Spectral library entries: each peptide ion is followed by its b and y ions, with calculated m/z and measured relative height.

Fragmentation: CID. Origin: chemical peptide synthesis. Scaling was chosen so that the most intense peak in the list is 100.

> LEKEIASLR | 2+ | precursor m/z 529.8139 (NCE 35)
-----
1. x:175.12, rel_int:4, label:y1
2. x:223.64, rel_int:1, label:y4^2
3. x:243.13, rel_int:8, label:b2
4. x:288.20, rel_int:4, label:y2
5. x:342.70, rel_int:2, label:b6^2
6. x:371.23, rel_int:9, label:b3
7. x:375.24, rel_int:12, label:y3
8. x:408.75, rel_int:100, label:y7^2
9. x:442.76, rel_int:1, label:b8^2
10. x:446.27, rel_int:35, label:y4
11. x:473.27, rel_int:16, label:y8^2
12. x:500.27, rel_int:28, label:b4
13. x:559.36, rel_int:53, label:y5
14. x:613.36, rel_int:15, label:b5
15. x:684.39, rel_int:7, label:b6
16. x:688.40, rel_int:70, label:y6
17. x:771.42, rel_int:2, label:b7
18. x:816.49, rel_int:29, label:y7
19. x:884.51, rel_int:4, label:b8
20. x:945.54, rel_int:2, label:y8
-----

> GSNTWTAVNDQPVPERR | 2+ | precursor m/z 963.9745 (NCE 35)
-----
1. x:331.22, rel_int:7, label:y2
2. x:360.15, rel_int:1, label:b4
3. x:546.23, rel_int:2, label:b5
4. x:557.32, rel_int:7, label:y4
5. x:605.32, rel_int:1, label:y10^2
6. x:640.84, rel_int:4, label:y11^2
7. x:647.28, rel_int:4, label:b6
8. x:656.38, rel_int:3, label:y5
9. x:691.36, rel_int:12, label:y12^2
10. x:718.32, rel_int:4, label:b7
11. x:753.44, rel_int:12, label:y6
12. x:784.40, rel_int:5, label:y13^2
13. x:817.38, rel_int:10, label:b8
14. x:834.93, rel_int:3, label:y14^2
15. x:876.92, rel_int:1, label:b16^2
16. x:881.50, rel_int:100, label:y7
17. x:891.95, rel_int:5, label:y15^2
18. x:935.46, rel_int:2, label:y16^2
19. x:996.52, rel_int:3, label:y8
20. x:1046.45, rel_int:28, label:b10
21. x:1110.57, rel_int:2, label:y9
22. x:1174.51, rel_int:3, label:b11
23. x:1209.63, rel_int:1, label:y10
24. x:1280.67, rel_int:2, label:y11
25. x:1370.63, rel_int:3, label:b13
26. x:1381.72, rel_int:1, label:y12
27. x:1596.73, rel_int:6, label:b15
28. x:1752.83, rel_int:8, label:b16
-----

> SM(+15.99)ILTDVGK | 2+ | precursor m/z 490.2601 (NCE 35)
-----
1. x:204.13, rel_int:6, label:y2
2. x:235.07, rel_int:40, label:b2
3. x:303.20, rel_int:13, label:y3
4. x:348.16, rel_int:29, label:b3
5. x:373.23, rel_int:1, label:y7^2
6. x:418.23, rel_int:8, label:y4
7. x:446.74, rel_int:8, label:y8^2
8. x:461.24, rel_int:13, label:b4
9. x:519.28, rel_int:33, label:y5
10. x:562.29, rel_int:4, label:b5
11. x:632.36, rel_int:61, label:y6
12. x:677.32, rel_int:8, label:b6
13. x:745.45, rel_int:100, label:y7
14. x:776.39, rel_int:6, label:b7
15. x:833.41, rel_int:2, label:b8
-----

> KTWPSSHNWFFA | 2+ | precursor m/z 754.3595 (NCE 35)
-----
1. x:237.12, rel_int:3, label:y2
2. x:384.19, rel_int:2, label:y3
3. x:416.23, rel_int:7, label:b3
4. x:469.73, rel_int:4, label:b8^2
5. x:546.75, rel_int:1, label:y9^2
6. x:562.77, rel_int:18, label:b9^2
7. x:570.27, rel_int:3, label:y4
8. x:600.31, rel_int:3, label:b5
9. x:636.30, rel_int:94, label:b10^2
10. x:639.79, rel_int:4, label:y10^2
11. x:684.31, rel_int:2, label:y5
12. x:687.35, rel_int:11, label:b6
13. x:690.31, rel_int:3, label:y11^2
14. x:709.84, rel_int:100, label:b11^2
15. x:821.37, rel_int:4, label:y6
16. x:824.40, rel_int:8, label:b7
17. x:908.40, rel_int:3, label:y7
18. x:938.45, rel_int:8, label:b8
19. x:995.44, rel_int:2, label:y8
20. x:1092.49, rel_int:34, label:y9
21. x:1124.53, rel_int:15, label:b9
22. x:1271.60, rel_int:11, label:b10
23. x:1278.57, rel_int:7, label:y10
24. x:1379.62, rel_int:6, label:y11
-----

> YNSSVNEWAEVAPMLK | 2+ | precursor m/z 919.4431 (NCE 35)
-----
1. x:260.20, rel_int:1, label:y2
2. x:278.11, rel_int:3, label:b2
3. x:365.15, rel_int:3, label:b3
4. x:391.24, rel_int:4, label:y3
5. x:429.74, rel_int:2, label:y8^2
6. x:452.18, rel_int:2, label:b4
7. x:488.29, rel_int:100, label:y4
8. x:522.78, rel_int:2, label:y9^2
9. x:551.25, rel_int:4, label:b5
10. x:559.33, rel_int:71, label:y5
11. x:587.30, rel_int:2, label:y10^2
12. x:644.32, rel_int:4, label:y11^2
13. x:658.40, rel_int:27, label:y6
14. x:665.29, rel_int:8, label:b6
15. x:693.86, rel_int:2, label:y12^2
16. x:737.37, rel_int:2, label:y13^2
17. x:780.89, rel_int:8, label:y14^2
18. x:787.44, rel_int:37, label:y7
19. x:794.33, rel_int:9, label:b7
20. x:837.91, rel_int:7, label:y15^2
21. x:858.48, rel_int:56, label:y8
22. x:980.41, rel_int:7, label:b8
23. x:1044.55, rel_int:58, label:y9
24. x:1051.45, rel_int:7, label:b9
25. x:1173.60, rel_int:23, label:y10
26. x:1180.49, rel_int:10, label:b10
27. x:1279.56, rel_int:29, label:b11
28. x:1287.64, rel_int:73, label:y11
29. x:1350.60, rel_int:53, label:b12
30. x:1386.71, rel_int:9, label:y12
31. x:1447.65, rel_int:2, label:b13
32. x:1473.74, rel_int:9, label:y13
33. x:1560.77, rel_int:12, label:y14
34. x:1578.69, rel_int:4, label:b14
35. x:1674.82, rel_int:2, label:y15
36. x:1691.77, rel_int:5, label:b15
-----

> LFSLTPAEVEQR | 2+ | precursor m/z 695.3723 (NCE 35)
-----
1. x:261.16, rel_int:3, label:b2
2. x:303.18, rel_int:2, label:y2
3. x:348.19, rel_int:4, label:b3
4. x:414.71, rel_int:4, label:y7^2
5. x:432.22, rel_int:4, label:y3
6. x:461.28, rel_int:2, label:b4
7. x:465.24, rel_int:3, label:y8^2
8. x:531.29, rel_int:4, label:y4
9. x:562.32, rel_int:17, label:b5
10. x:565.30, rel_int:7, label:y10^2
11. x:638.83, rel_int:10, label:y11^2
12. x:659.38, rel_int:1, label:b6
13. x:660.33, rel_int:3, label:y5
14. x:730.41, rel_int:1, label:b7
15. x:731.37, rel_int:2, label:y6
16. x:828.42, rel_int:100, label:y7
17. x:859.46, rel_int:2, label:b8
18. x:929.47, rel_int:26, label:y8
19. x:958.52, rel_int:1, label:b9
20. x:1042.55, rel_int:4, label:y9
21. x:1129.58, rel_int:13, label:y10
-----

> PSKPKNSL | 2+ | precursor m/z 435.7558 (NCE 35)
-----
1. x:185.09, rel_int:14, label:b2
2. x:219.13, rel_int:7, label:y2
3. x:269.67, rel_int:1, label:b5^2
4. x:313.19, rel_int:20, label:b3
5. x:326.69, rel_int:5, label:b6^2
6. x:333.18, rel_int:3, label:y3
7. x:343.71, rel_int:12, label:y6^2
8. x:370.21, rel_int:27, label:b7^2
9. x:387.23, rel_int:13, label:y7^2
10. x:410.24, rel_int:2, label:b4
11. x:461.27, rel_int:3, label:y4
12. x:538.33, rel_int:8, label:b5
13. x:558.32, rel_int:100, label:y5
14. x:652.38, rel_int:4, label:b6
15. x:686.42, rel_int:26, label:y6
16. x:739.41, rel_int:3, label:b7
17. x:773.45, rel_int:28, label:y7
-----

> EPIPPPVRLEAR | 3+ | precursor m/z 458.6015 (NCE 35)
-----
1. x:322.70, rel_int:8, label:y5^2
2. x:420.76, rel_int:8, label:y7^2
3. x:469.28, rel_int:23, label:y8^2
4. x:517.81, rel_int:100, label:y9^2
5. x:574.35, rel_int:15, label:y10^2
-----

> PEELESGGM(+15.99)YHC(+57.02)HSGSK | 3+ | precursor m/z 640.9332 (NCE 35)
-----
1. x:227.10, rel_int:14, label:b2
2. x:356.15, rel_int:14, label:b3
3. x:378.20, rel_int:3, label:y4
4. x:406.68, rel_int:1, label:y7^2
5. x:469.23, rel_int:8, label:b4
6. x:488.21, rel_int:2, label:y8^2
7. x:515.26, rel_int:3, label:y5
8. x:561.73, rel_int:2, label:y9^2
9. x:590.24, rel_int:3, label:y10^2
10. x:598.27, rel_int:9, label:b5
11. x:618.75, rel_int:10, label:y11^2
12. x:623.76, rel_int:4, label:b11^2
13. x:662.26, rel_int:35, label:y12^2
14. x:675.29, rel_int:6, label:y6
15. x:685.30, rel_int:4, label:b6
16. x:726.79, rel_int:35, label:y13^2
17. x:742.33, rel_int:2, label:b7
18. x:772.30, rel_int:4, label:b13^2
19. x:783.33, rel_int:42, label:y14^2
20. x:799.35, rel_int:2, label:b8
21. x:812.35, rel_int:5, label:y7
22. x:815.82, rel_int:22, label:b14^2
23. x:844.33, rel_int:2, label:b15^2
24. x:847.85, rel_int:100, label:y15^2
25. x:887.84, rel_int:5, label:b16^2
26. x:912.37, rel_int:36, label:y16^2
27. x:946.38, rel_int:1, label:b9
28. x:975.41, rel_int:2, label:y8
-----

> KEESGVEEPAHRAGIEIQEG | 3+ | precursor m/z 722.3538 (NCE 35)
-----
1. x:258.14, rel_int:2, label:b2
2. x:315.66, rel_int:6, label:b6^2
3. x:333.14, rel_int:4, label:y3
4. x:387.19, rel_int:1, label:b3
5. x:444.70, rel_int:1, label:b8^2
6. x:446.22, rel_int:4, label:y4
7. x:531.24, rel_int:1, label:b5
8. x:555.29, rel_int:5, label:y10^2
9. x:575.27, rel_int:5, label:y5
10. x:590.81, rel_int:1, label:y11^2
11. x:597.28, rel_int:4, label:b11^2
12. x:630.31, rel_int:6, label:b6
13. x:639.33, rel_int:18, label:y12^2
14. x:675.33, rel_int:13, label:b12^2
15. x:688.35, rel_int:7, label:y6
16. x:703.85, rel_int:7, label:y13^2
17. x:710.84, rel_int:11, label:b13^2
18. x:739.36, rel_int:4, label:b14^2
19. x:759.35, rel_int:9, label:b7
20. x:768.38, rel_int:4, label:y14^2
21. x:795.90, rel_int:25, label:b15^2
22. x:816.41, rel_int:4, label:y8
23. x:817.91, rel_int:2, label:y15^2
24. x:846.42, rel_int:5, label:y16^2
25. x:860.42, rel_int:49, label:b16^2
26. x:888.39, rel_int:12, label:b8
27. x:889.94, rel_int:9, label:y17^2
28. x:916.96, rel_int:93, label:b17^2
29. x:954.46, rel_int:16, label:y18^2
30. x:972.51, rel_int:16, label:y9
31. x:980.99, rel_int:100, label:b18^2
32. x:1018.98, rel_int:52, label:y19^2
33. x:1056.48, rel_int:4, label:b10
34. x:1109.57, rel_int:2, label:y10
35. x:1277.66, rel_int:2, label:y12
-----

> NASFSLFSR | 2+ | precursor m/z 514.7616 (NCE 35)
-----
1. x:175.12, rel_int:2, label:y1
2. x:186.09, rel_int:35, label:b2
3. x:262.15, rel_int:10, label:y2
4. x:273.12, rel_int:10, label:b3
5. x:409.22, rel_int:22, label:y3
6. x:420.19, rel_int:6, label:b4
7. x:422.22, rel_int:1, label:y7^2
8. x:457.74, rel_int:6, label:y8^2
9. x:522.30, rel_int:11, label:y4
10. x:609.34, rel_int:40, label:y5
11. x:620.30, rel_int:8, label:b6
12. x:756.40, rel_int:54, label:y6
13. x:767.37, rel_int:4, label:b7
14. x:843.44, rel_int:100, label:y7
15. x:854.40, rel_int:2, label:b8
16. x:914.47, rel_int:1, label:y8
-----

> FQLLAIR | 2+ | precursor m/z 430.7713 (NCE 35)
-----
1. x:175.12, rel_int:3, label:y1
2. x:276.13, rel_int:56, label:b2
3. x:288.20, rel_int:4, label:y2
4. x:357.24, rel_int:2, label:y6^2
5. x:359.24, rel_int:13, label:y3
6. x:389.22, rel_int:17, label:b3
7. x:472.32, rel_int:31, label:y4
8. x:502.30, rel_int:5, label:b4
9. x:573.34, rel_int:2, label:b5
10. x:585.41, rel_int:100, label:y5
11. x:686.42, rel_int:2, label:b6
12. x:713.47, rel_int:2, label:y6
-----

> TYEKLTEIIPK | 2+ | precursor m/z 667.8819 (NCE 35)
-----
1. x:244.17, rel_int:67, label:y2
2. x:357.25, rel_int:8, label:y3
3. x:368.70, rel_int:17, label:b6^2
4. x:470.33, rel_int:17, label:y4
5. x:471.31, rel_int:8, label:y8^2
6. x:489.76, rel_int:17, label:b8^2
7. x:522.26, rel_int:17, label:b4
8. x:535.83, rel_int:25, label:y9^2
9. x:546.30, rel_int:25, label:b9^2
10. x:594.83, rel_int:33, label:b10^2
11. x:599.38, rel_int:17, label:y5
12. x:617.36, rel_int:42, label:y10^2
13. x:635.34, rel_int:100, label:b5
14. x:700.42, rel_int:25, label:y6
15. x:736.39, rel_int:8, label:b6
16. x:813.51, rel_int:42, label:y7
17. x:865.43, rel_int:17, label:b7
18. x:941.60, rel_int:17, label:y8
19. x:978.51, rel_int:17, label:b8
20. x:1070.65, rel_int:8, label:y9
21. x:1091.60, rel_int:92, label:b9
22. x:1188.65, rel_int:17, label:b10
-----